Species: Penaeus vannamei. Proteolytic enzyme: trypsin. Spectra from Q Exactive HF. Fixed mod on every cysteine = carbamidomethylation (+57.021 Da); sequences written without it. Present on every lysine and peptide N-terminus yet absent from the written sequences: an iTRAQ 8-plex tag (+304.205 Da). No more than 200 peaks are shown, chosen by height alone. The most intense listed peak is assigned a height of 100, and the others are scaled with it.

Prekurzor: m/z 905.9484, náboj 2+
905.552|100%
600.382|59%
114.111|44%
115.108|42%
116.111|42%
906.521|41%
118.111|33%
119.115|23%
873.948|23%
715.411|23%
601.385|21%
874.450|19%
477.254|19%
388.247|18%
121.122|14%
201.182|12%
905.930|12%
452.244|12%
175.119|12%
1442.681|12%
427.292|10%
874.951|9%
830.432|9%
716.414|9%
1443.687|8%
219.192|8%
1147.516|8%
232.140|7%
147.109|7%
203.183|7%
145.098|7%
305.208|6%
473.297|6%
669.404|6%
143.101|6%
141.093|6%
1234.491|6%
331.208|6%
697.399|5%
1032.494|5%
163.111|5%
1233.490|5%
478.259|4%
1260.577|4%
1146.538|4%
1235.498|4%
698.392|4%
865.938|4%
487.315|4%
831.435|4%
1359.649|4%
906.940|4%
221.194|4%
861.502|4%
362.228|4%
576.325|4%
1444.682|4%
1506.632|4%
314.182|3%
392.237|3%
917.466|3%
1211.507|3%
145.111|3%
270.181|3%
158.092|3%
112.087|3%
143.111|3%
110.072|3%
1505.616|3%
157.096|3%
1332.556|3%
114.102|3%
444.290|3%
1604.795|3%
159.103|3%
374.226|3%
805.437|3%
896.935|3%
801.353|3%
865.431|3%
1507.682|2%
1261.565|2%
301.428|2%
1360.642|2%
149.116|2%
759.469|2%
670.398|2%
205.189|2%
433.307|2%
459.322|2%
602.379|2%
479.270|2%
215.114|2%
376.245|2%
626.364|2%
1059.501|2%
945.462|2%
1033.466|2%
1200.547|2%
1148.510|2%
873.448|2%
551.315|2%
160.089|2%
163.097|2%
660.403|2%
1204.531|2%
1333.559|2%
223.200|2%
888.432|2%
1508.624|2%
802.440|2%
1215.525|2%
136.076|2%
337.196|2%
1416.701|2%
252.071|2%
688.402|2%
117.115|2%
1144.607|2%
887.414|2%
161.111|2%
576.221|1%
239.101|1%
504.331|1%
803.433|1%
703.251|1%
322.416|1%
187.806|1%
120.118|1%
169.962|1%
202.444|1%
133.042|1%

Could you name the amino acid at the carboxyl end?
R = arginine.

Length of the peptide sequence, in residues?
The peptide has 14 residues.

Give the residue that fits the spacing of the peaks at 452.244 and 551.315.
The gap equals 99.071 and corresponds to valine (V), which has a residue mass of 99.068.

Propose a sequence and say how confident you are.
{"M[+15.9949]VNSNDDN[+0.9840]GVIVGR": "confident"}

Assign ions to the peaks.
y1+ (175.12) | y2+ (232.14) | y3+ (331.21) | y4+ (444.29) | y6+ (600.38) | y7+ (715.41) | y8+ (830.43) | y9+ (945.46) | y10+ (1059.50) | y11+ (1146.54) | y12+ (1260.58) | y13+ (1359.65) | b1+ (452.24) | b2+ (551.32) | b8+ (1211.51) | y1-NH3+ (158.09) | y2-NH3+ (215.11) | y3-NH3+ (314.18) | y7-NH3+ (698.39) | b2-CH4SO+ (487.32) | b6-CH4SO+ (917.47) | b7-CH4SO+ (1032.49) | b8-CH4SO+ (1147.52) | b9-CH4SO+ (1204.53) | precursor-CH4SO++ (873.95) | precursor-H2O++ (896.94) | internal GVI (270.18) | immonium R-NH3 (112.09) | reporter ion (114.10) | reporter ion (114.11) | reporter ion (115.11) | reporter ion (116.11) | reporter ion (117.12) | reporter ion (118.11) | reporter ion (119.12) | reporter ion (120.12) | reporter ion (121.12) | y6+ isotope (601.39) | y7+ isotope (716.41) | y8+ isotope (831.44) | precursor-CH4SO++ isotope (874.45) | precursor-CH4SO++ 2nd isotope (874.95) | b8-CH4SO+ isotope (1148.51) | y13+ isotope (1360.64)